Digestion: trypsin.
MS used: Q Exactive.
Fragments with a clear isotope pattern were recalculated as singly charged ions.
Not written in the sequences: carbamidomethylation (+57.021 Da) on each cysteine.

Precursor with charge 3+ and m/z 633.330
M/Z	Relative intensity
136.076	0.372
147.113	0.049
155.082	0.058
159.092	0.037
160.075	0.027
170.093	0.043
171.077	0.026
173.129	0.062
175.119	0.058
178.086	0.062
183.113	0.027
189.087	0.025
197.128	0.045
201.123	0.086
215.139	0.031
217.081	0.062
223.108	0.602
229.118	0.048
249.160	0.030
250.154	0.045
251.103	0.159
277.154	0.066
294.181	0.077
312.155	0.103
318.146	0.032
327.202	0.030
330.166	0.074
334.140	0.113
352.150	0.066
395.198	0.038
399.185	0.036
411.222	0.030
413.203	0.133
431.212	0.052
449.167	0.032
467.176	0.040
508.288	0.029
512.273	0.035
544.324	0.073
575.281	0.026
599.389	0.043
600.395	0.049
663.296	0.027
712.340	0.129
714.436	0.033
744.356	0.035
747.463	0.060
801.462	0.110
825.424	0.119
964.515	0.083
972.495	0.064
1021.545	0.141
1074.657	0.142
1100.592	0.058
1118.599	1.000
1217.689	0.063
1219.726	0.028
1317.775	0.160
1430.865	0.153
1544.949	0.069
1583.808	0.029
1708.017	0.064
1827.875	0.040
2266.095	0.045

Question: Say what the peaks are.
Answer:
| m/z | ion |
|---|---|
| 147.11 | y1 |
| 294.18 | y2 |
| 544.32 | y4 |
| 714.44 | y6 |
| 801.46 | y7 |
| 1021.55 | y9 |
| 1118.60 | y10 |
| 251.10 | b2 |
| 352.15 | b3 |
| 467.18 | b4 |
| 277.15 | y2-17 |
| 1100.59 | y10-18 |
| 334.14 | b3-18 |
| 449.17 | b4-18 |
| 663.30 | b6-18 |
| 223.11 | a2 |
| 155.08 | PG internal |
| 173.13 | TV-28 internal |
| 183.11 | TV-18 internal |
| 189.09 | TD-28 internal |
| 197.13 | VP internal |
| 201.12 | TV internal |
| 215.14 | IT internal |
| 217.08 | TD internal |
| 229.12 | DI internal |
| 312.16 | TDI-18 internal |
| 318.15 | PGY internal |
| 330.17 | TDI internal |
| 431.21 | TDIT internal |
| 575.28 | PGYSGI internal |
| 136.08 | Y immonium |

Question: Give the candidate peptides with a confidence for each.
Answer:
  SYTDITVPGYSGIHIFK 99%

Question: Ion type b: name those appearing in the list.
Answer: b2, b3 and b4.

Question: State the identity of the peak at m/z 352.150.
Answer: The annotation at m/z 352.150 is b3, which stands for the first 3 residues (SYT), charge 1+.

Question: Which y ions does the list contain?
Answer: y1, y2, y4, y6, y7, y9 and y10.

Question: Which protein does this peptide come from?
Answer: Anoctamin (NEMVEDRAFT_v1g10892, A7STD6), residues 66 to 82.